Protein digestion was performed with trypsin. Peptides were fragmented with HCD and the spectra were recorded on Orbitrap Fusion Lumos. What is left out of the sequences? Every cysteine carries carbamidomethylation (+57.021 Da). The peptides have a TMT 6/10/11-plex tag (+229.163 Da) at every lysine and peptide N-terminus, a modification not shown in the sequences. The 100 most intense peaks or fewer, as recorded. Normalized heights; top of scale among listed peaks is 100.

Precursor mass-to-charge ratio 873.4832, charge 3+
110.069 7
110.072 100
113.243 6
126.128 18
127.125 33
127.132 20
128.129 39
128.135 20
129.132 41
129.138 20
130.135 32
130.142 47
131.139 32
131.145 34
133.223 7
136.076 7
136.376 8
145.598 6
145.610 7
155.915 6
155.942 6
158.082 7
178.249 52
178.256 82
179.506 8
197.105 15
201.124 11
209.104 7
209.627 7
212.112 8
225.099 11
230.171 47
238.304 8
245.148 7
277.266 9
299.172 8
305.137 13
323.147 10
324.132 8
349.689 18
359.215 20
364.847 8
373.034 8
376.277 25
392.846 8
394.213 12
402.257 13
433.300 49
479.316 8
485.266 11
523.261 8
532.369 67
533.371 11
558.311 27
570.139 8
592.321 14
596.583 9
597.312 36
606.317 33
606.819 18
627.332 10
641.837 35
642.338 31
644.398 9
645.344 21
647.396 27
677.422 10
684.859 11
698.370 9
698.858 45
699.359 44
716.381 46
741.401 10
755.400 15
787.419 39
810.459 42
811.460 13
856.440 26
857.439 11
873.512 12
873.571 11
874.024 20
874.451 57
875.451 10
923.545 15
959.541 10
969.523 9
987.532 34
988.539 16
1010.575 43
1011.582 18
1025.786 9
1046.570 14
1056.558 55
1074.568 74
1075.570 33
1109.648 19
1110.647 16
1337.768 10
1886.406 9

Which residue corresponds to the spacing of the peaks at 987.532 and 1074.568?
The observed gap, 87.036, agrees with the residue mass of serine (S), 87.032.

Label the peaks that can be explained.
immonium H 110.072 | reporter 126.128 | reporter 127.125 | reporter 127.132 | reporter 128.129 | reporter 128.135 | reporter 129.132 | reporter 129.138 | reporter 130.135 | reporter 130.142 | reporter 131.139 | reporter 131.145 | immonium Y 136.076 | int(SH-CO) 197.105 | int(SL) 201.124 | int(HA) 209.104 | int(SH) 225.099 | intact tag 230.171 | int(ANI) 299.172 | int(HAN) 323.147 | b1 359.215 | y1 376.277 | a2 402.257 | y2 433.300 | y3 532.369 | y3+i 533.371 | b3 558.311 | b10-H2O(2+) 597.312 | b10(2+) 606.317 | b10(2+)+i 606.819 | b4-H2O 627.332 | b11(2+) 641.837 | b11(2+)+i 642.338 | b4 645.344 | y4 647.396 | b5-H2O 698.370 | b12(2+) 698.858 | b12(2+)+i 699.359 | b5 716.381 | b13(2+) 755.400 | b6 787.419 | y5 810.459 | y5+i 811.460 | b7-H2O 856.440 | b7-H2O+i 857.439 | y6 923.545 | a8 959.541 | b8-H2O 969.523 | b8 987.532 | b8+i 988.539 | y7 1010.575 | y7+i 1011.582 | a9 1046.570 | b9-H2O 1056.558 | b9 1074.568 | b9+i 1075.570 | y8 1109.648 | y8+i 1110.647

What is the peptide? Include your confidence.
EAQSAASLSHANIVSIYDVGK
Confidence: almost certain

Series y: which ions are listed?
y1, y2, y3, y4, y5, y6, y7 and y8.

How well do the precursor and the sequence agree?
Calculated m/z: 873.4779; error: +6.1 ppm.

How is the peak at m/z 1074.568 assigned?
At m/z 1074.568: b9, corresponding to the first 9 residues (EAQSAASLS), charge 1+.